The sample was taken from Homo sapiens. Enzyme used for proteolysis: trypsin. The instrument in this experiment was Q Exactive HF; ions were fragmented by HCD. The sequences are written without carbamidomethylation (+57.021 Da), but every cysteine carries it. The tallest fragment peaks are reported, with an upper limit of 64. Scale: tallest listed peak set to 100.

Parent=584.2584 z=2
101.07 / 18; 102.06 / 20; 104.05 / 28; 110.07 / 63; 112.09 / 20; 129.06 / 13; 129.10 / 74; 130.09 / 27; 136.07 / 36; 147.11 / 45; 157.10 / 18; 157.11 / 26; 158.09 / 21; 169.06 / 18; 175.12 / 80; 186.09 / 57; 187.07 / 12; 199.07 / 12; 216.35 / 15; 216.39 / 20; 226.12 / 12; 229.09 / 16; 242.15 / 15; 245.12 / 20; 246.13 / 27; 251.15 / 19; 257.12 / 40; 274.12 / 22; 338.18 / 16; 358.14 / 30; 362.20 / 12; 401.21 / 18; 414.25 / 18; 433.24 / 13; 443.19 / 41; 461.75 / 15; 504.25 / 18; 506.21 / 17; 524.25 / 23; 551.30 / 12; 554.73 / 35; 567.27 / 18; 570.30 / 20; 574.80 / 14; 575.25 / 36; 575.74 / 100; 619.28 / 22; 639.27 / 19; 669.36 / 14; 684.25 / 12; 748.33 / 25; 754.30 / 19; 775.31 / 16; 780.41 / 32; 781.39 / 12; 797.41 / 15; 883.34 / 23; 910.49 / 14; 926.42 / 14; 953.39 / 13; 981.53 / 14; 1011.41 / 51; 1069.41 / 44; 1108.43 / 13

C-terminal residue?
That is arginine (R).

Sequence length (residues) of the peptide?
The peptide is 9 residues long.

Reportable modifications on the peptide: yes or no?
The answer is no.

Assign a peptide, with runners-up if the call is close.
RPTECMMSR
Match confidence: 99%

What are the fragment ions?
{"imm E": 102.06, "imm M": 104.05, "imm R-NH3": 112.09, "y1-H2O": 157.11, "y1-NH3": 158.09, "y1": 175.12, "y2-NH3": 245.12, "b3-NH3": 338.18, "y8²⁺": 506.21, "precursor-H2O²⁺": 575.25, "precursor-NH3²⁺": 575.74, "y5": 684.25, "b6": 775.31, "y8": 1011.41}
Probable second peptide in the scan: VGEEDDGEYR, 2+, precursor 584.74. Ions: b2 157.10, y4 524.25, y5 639.27, y6 754.30, y7 883.34, y9 1069.41